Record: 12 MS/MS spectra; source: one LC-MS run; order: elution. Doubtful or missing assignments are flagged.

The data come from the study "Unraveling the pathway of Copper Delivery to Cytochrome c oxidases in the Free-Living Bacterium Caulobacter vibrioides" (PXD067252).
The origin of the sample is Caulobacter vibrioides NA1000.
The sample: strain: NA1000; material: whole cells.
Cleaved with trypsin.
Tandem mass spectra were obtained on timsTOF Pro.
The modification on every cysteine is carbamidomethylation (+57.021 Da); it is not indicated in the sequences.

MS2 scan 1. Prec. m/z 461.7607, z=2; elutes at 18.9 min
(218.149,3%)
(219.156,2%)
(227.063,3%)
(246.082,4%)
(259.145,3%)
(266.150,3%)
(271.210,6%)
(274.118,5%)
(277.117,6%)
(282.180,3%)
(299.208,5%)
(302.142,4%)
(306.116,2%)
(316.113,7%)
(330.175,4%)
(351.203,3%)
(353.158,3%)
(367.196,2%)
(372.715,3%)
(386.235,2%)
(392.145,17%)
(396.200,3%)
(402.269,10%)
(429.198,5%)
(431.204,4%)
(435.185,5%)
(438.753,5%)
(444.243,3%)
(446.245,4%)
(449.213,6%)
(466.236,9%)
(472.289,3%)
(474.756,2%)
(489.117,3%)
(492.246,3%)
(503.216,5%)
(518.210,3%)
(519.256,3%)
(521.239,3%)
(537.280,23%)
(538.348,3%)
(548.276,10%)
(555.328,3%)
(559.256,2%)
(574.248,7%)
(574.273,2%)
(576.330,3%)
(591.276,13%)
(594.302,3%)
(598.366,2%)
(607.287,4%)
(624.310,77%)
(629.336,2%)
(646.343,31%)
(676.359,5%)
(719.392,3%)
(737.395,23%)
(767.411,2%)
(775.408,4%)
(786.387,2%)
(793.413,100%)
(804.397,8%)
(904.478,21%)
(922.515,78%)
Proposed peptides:
#1 KGISAFSGR (confident)
Precursor mass error: +3.9 ppm
Cleavages seen: 4 of 8
Stretches of unproven order: K1-G2, F6-R9
Peak annotations: a3 (271.210); b3-NH3 (282.180); b3 (299.208); y3-NH3 (302.142); b4 (386.235); y4-NH3 (449.213); y4 (466.236); y5 (537.280); y6-NH3 (607.287); y6 (624.310); y7-H2O (719.392); y7 (737.395); parent (922.515)
Probable second peptide in the scan: KFEDAIAK [z=2] - y2 (218.149); y4 (402.269); b5 (591.276); y6 (646.343); y7 (793.413)

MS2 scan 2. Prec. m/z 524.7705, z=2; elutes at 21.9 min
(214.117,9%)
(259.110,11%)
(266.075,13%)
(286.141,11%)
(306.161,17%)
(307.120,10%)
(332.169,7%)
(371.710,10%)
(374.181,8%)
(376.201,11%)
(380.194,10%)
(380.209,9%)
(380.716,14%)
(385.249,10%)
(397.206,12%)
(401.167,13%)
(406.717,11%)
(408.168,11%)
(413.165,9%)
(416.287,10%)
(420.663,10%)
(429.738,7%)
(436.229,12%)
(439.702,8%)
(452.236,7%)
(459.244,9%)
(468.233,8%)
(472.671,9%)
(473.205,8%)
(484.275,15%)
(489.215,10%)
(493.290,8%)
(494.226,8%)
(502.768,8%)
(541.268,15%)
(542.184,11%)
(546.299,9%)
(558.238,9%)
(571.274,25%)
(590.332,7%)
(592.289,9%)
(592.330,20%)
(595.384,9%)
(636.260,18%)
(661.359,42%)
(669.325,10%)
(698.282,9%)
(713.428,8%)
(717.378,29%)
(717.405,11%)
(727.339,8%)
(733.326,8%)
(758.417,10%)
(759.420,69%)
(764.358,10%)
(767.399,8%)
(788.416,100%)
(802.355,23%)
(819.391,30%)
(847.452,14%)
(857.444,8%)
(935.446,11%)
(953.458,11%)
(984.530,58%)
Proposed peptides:
#1 LM[Oxidation]AADDVVAK (probable)
Precursor mass error: -0.6 ppm
Cleavages seen: 4 of 9
Stretches of unproven order: A4-D6, V7-K10
Peak annotations: b3 (332.169); y4 (416.287); y9-CH4SO++ (436.229); y9++ (468.233); y7 (717.378); b8-CH4SO (767.399); y8 (788.416); y9 (935.446)

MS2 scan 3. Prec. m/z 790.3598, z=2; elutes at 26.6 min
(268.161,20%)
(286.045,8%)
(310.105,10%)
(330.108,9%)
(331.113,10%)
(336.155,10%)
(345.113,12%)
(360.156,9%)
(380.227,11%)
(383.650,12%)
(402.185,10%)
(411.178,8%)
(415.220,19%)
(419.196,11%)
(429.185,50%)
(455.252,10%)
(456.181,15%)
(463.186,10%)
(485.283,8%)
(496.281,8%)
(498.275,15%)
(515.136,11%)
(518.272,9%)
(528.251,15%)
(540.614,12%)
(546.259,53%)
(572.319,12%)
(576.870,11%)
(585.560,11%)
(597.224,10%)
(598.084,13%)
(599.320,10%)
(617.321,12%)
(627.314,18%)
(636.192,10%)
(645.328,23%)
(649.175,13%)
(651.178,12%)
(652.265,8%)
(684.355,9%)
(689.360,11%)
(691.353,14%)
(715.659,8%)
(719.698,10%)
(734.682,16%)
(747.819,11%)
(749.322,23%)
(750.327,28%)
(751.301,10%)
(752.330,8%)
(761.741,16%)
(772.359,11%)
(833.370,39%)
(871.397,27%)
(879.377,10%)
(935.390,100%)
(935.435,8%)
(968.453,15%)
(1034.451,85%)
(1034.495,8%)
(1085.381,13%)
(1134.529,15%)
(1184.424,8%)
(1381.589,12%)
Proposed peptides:
#1 MESVVVGEPGM[Oxidation]SEGR (probable)
Precursor mass error: +2.1 ppm
Cleavages seen: 4 of 14
Stretches of unproven order: M1-V5, G7-E8, G10-R15
Peak annotations: b3-H2O (330.108); internal ESVV (415.220); b4-H2O (429.185); b5-H2O (528.251); b5 (546.259); b6-H2O (627.314); b6 (645.328); y6 (652.265); y7 (749.322); y9 (935.390); y10 (1034.451)

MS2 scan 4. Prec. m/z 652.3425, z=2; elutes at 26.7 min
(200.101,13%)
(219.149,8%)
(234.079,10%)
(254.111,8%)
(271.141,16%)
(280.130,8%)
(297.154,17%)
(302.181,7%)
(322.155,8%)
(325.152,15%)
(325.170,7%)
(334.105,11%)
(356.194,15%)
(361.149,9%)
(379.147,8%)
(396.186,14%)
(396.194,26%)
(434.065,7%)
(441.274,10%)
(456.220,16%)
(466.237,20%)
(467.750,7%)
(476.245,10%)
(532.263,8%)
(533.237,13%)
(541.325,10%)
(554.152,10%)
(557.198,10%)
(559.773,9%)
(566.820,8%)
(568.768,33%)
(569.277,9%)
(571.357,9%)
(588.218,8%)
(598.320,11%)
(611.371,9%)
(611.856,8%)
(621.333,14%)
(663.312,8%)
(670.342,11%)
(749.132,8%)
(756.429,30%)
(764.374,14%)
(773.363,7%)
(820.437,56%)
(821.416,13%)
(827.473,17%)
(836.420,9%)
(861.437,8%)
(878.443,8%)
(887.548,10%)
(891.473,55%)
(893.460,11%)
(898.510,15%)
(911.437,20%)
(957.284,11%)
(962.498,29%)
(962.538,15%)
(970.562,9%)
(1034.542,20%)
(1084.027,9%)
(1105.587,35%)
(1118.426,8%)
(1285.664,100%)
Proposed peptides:
#1 QAAAAAGQSLLM[Oxidation]R (confident)
Precursor mass error: -0.7 ppm
Cleavages seen: 5 of 12
Stretches of unproven order: Q1-A2, G7-L11, M12-R13
Peak annotations: b2 (200.101); b3-NH3 (254.111); b3 (271.141); y2 (322.155); b4-NH3 (325.152); b5-NH3 (396.186); y5-CH4SO (571.357); y7 (820.437); y8-CH4SO (827.473); y8 (891.473); y9-CH4SO (898.510)

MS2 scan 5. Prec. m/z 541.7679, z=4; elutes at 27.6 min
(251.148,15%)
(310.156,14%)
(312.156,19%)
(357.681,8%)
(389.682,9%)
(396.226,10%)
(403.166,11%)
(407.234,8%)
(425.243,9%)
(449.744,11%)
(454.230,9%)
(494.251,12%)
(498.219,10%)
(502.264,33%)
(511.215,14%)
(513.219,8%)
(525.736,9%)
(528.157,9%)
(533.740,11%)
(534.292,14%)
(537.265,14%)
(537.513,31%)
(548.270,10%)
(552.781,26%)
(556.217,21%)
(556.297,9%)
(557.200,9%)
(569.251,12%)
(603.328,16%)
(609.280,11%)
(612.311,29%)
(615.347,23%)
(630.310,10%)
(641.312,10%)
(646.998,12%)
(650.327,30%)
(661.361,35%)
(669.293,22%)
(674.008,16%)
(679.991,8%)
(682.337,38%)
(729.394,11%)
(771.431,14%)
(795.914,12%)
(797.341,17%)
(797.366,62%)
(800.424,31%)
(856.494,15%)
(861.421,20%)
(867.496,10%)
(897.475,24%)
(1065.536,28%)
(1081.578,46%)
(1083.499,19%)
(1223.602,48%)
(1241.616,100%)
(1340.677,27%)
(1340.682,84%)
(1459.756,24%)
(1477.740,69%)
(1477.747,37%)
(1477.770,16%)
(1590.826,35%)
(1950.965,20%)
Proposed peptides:
#1 QSDGWIHVHSRPNEGAAFR (probable)
Precursor mass error: +3.1 ppm
Cleavages seen: 7 of 18
Stretches of unproven order: Q1-W5, S10-R11, P12-N13, E14-R19
Peak annotations: internal IH (251.148); internal GWIH (494.251); parent-H2O++++ (537.265); parent-NH3++++ (537.513); y10++ (552.781); b5-H2O (556.217); b5-NH3 (557.200); y11-H2O++ (612.311); y6 (650.327); b6-H2O (669.293); y14++ (795.914); y8 (861.421); y11-H2O (1223.602); y11 (1241.616); y12 (1340.682); y13 (1477.740); y14 (1590.826)
Probable second peptide in the scan: WPAVQPTER [z=2] - y4 (502.264); y6 (729.394); y7 (800.424); y8 (897.475)

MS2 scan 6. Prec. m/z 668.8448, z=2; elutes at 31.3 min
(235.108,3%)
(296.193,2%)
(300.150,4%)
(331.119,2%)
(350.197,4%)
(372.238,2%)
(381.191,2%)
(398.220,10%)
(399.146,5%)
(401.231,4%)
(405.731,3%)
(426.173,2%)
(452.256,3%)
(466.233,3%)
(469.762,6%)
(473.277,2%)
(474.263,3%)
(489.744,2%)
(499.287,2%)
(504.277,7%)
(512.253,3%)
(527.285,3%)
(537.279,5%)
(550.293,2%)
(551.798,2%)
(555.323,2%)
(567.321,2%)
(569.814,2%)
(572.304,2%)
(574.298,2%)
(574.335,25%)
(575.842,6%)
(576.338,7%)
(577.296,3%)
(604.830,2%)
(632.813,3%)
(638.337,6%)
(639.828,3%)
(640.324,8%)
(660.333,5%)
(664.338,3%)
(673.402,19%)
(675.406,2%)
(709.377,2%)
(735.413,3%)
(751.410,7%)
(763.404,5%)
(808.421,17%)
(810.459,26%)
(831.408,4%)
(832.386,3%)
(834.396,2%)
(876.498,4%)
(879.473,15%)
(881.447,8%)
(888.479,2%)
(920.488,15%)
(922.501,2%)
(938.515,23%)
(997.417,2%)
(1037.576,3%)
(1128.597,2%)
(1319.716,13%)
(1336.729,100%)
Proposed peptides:
#1 ESLQAGLTAYGAR (probable)
Precursor mass error: -2.4 ppm
Cleavages seen: 7 of 12
Stretches of unproven order: E1-L3, Y10-R13
Peak annotations: y4 (466.233); y10++ (504.277); y5 (537.279); y11-H2O++ (551.798); y6 (638.337); parent-NH3++ (660.333); y7 (751.410); y8 (808.421); y9 (879.473)
Probable second peptide in the scan: ADLVQHVLTNAR [z=2] - b5 (527.285); y5 (574.335); b6 (664.338); y6 (673.402); y7 (810.459); b8 (876.498); y8 (938.515)

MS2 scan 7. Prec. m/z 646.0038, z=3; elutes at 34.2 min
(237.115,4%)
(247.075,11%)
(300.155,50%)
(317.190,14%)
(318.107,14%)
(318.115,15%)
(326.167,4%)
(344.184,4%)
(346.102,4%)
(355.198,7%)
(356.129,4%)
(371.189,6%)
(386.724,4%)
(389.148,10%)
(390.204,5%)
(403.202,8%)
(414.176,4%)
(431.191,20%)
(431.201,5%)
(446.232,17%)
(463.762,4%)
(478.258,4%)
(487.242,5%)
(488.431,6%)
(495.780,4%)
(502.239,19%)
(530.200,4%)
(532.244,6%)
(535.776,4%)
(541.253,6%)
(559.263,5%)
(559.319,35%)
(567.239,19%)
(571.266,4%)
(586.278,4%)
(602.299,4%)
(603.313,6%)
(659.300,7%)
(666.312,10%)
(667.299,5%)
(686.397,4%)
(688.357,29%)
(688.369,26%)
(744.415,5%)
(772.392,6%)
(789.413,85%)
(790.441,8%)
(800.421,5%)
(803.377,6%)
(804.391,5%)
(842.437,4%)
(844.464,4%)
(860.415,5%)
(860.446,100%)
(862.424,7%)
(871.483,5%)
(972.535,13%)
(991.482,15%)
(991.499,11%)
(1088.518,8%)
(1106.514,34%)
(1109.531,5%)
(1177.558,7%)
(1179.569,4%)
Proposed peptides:
#1 ANPPHVGVVGATGLVGGM[Oxidation]MR (unlikely)
#2 ANPPHVGVVGATGLVGGMM[Oxidation]R (unlikely)
Peak annotations (best match): b6-NH3++ (300.155); y7++ (390.204); y5 (567.239); y6 (666.312); b9 (871.483); y10-NH3 (991.482)
Probable second peptide in the scan: LADMATELEAAR [z=2] - y3 (317.190); y5 (559.319); y7 (789.413); y8 (860.446); y10 (1106.514); y11 (1177.558)

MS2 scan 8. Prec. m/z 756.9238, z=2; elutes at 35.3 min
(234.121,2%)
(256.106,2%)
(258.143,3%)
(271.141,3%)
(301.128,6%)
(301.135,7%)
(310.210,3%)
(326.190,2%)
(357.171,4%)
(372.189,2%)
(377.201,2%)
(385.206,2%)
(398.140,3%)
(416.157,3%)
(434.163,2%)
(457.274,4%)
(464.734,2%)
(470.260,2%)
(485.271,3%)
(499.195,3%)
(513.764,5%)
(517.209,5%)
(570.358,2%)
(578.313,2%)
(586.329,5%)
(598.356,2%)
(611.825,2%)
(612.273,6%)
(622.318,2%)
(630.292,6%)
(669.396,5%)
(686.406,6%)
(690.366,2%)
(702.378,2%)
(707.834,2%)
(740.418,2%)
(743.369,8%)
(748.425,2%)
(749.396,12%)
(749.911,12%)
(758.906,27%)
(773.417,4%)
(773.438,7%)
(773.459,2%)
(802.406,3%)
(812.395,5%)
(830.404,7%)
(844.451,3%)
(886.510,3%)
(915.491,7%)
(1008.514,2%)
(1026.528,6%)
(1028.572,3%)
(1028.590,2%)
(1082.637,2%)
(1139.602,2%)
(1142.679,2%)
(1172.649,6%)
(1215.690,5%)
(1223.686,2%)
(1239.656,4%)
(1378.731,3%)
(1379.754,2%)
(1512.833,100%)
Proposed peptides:
#1 KGGELIAAAGIEIDR (probable)
Precursor mass error: +1.5 ppm
Cleavages seen: 7 of 14
Stretches of unproven order: K1-E4, G10-I13, D14-R15
Peak annotations: b7-H2O++ (326.190); b4 (372.189); a5 (457.274); b5 (485.271); a6 (570.358); b6 (598.356); b7 (669.396); y6 (702.378); b8 (740.418); y7 (773.417); y8 (844.451); y9 (915.491); y10 (1028.572); b13 (1223.686); parent (1512.833)

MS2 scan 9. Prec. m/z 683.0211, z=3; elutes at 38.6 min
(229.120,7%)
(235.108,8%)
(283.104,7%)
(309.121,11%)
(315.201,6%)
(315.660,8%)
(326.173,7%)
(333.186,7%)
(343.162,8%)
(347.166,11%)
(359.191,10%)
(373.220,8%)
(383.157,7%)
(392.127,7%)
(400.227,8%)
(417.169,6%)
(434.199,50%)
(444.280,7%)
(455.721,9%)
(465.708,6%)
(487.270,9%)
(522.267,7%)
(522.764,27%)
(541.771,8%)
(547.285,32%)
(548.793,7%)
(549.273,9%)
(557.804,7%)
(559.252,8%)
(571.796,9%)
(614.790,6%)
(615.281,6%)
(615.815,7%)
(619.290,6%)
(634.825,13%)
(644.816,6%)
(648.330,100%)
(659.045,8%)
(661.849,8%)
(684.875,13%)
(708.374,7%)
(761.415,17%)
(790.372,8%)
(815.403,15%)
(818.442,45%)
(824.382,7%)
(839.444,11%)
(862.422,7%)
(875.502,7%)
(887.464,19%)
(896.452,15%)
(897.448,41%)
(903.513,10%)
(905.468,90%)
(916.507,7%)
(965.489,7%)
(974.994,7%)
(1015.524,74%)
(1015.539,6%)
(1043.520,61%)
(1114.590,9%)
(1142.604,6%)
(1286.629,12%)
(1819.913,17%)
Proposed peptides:
#1 VELRPEDGFVSGLTLSDGR (confident)
Precursor mass error: +1.6 ppm
Cleavages seen: 10 of 18
Stretches of unproven order: V1-E2, L3-G8, D17-R19
Peak annotations: b2 (229.120); y6-H2O++ (315.660); y3 (347.166); internal SGLT (359.191); y4-NH3 (417.169); y4 (434.199); b9++ (522.267); y5 (547.285); b10++ (571.796); b12-H2O++ (634.825); y6 (648.330); y7 (761.415); y8 (818.442); y9-H2O (887.464); b8 (896.452); y9 (905.468); y18-H2O++ (965.489); a9 (1015.524); b9 (1043.520); a10 (1114.590); b10 (1142.604); b12 (1286.629)

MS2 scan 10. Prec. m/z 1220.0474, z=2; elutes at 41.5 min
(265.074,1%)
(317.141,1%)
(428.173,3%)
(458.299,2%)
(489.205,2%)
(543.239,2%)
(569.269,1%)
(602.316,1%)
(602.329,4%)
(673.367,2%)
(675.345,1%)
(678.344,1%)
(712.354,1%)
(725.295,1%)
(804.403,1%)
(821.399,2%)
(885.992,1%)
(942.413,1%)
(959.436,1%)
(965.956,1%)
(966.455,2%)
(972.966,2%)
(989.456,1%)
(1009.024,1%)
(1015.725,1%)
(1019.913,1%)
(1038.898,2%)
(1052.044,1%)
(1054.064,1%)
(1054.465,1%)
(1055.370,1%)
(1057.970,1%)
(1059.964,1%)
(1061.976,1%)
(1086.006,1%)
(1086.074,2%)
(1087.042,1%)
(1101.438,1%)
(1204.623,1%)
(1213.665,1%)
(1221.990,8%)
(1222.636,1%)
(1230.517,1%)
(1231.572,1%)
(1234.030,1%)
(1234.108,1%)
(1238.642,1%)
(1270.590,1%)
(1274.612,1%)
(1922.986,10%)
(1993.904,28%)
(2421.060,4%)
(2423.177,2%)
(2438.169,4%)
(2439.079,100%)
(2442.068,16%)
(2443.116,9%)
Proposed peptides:
#1 SQTEPPEDLM[Oxidation]QYEAMAQDALR (probable)
Precursor mass error: +3.0 ppm
Cleavages seen: 6 of 20
Stretches of unproven order: S1-T3, P6-A14, Q17-R21
Peak annotations: b3 (317.141); b4-H2O (428.173); b5 (543.239); y5 (602.329); y6 (673.367); y7 (804.403); y18++ (1061.976); y17 (1993.904); parent (2439.079)

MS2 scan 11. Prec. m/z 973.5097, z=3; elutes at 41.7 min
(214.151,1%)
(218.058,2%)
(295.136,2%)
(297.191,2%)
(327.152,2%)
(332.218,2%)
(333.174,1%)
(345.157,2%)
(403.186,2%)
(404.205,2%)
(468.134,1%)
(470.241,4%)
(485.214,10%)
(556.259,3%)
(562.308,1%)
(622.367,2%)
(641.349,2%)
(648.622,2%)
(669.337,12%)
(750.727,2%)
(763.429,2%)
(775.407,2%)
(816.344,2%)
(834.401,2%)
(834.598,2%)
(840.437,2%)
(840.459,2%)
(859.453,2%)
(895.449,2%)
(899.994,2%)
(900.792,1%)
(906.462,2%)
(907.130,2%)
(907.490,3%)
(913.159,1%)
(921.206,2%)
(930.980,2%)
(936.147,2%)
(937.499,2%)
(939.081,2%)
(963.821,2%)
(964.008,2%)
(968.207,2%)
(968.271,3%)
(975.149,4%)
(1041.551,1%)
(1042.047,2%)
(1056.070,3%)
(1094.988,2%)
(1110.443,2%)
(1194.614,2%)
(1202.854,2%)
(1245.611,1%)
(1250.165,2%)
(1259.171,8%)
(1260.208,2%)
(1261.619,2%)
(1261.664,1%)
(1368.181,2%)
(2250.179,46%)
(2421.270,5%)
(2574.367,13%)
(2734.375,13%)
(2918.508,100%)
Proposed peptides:
#1 IACGPGLPAGVIDLDRSPAENIQAVADAK (probable)
Precursor mass error: +3.6 ppm
Cleavages seen: 8 of 28
Stretches of unproven order: I1-A2, P5-G6, P8-A9, G10-A19, E20-A26, D27-K29
Peak annotations: b3-H2O (327.152); y3 (333.174); b3 (345.157); b6 (556.259); b7 (669.337); y16-H2O++ (840.437); b19++ (930.980); y20++ (1041.551); y20++ 13C (1042.047); y25-H2O++ (1250.165); y25++ (1259.171); y22 (2250.179); y26 (2574.367); y27 (2734.375); parent (2918.508)

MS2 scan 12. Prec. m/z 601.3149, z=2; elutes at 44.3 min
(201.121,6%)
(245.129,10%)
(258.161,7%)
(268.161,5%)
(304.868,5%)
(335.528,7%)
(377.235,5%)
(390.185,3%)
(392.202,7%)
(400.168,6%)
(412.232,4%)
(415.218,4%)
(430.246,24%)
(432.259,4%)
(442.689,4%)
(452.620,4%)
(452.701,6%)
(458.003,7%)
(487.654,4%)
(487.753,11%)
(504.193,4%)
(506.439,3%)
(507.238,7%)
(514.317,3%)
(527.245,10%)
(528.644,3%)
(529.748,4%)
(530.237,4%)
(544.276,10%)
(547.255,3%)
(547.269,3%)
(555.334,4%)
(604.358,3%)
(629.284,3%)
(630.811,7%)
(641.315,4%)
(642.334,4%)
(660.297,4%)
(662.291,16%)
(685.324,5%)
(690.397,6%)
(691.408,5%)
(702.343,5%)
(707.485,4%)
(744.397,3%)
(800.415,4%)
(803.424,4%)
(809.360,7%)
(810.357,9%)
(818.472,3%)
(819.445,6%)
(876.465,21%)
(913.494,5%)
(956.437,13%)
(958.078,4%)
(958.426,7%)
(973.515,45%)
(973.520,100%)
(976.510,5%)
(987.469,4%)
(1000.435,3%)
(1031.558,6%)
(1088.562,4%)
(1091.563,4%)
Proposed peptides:
#1 IDPGELFPWK (confident)
Precursor mass error: -2.2 ppm
Cleavages seen: 6 of 9
Stretches of unproven order: L6-F7, P8-K10
Peak annotations: a2 (201.121); y3 (430.246); internal PGELF (544.276); y5 (690.397); y6 (819.445); y7 (876.465); y8 (973.515); y9 (1088.562)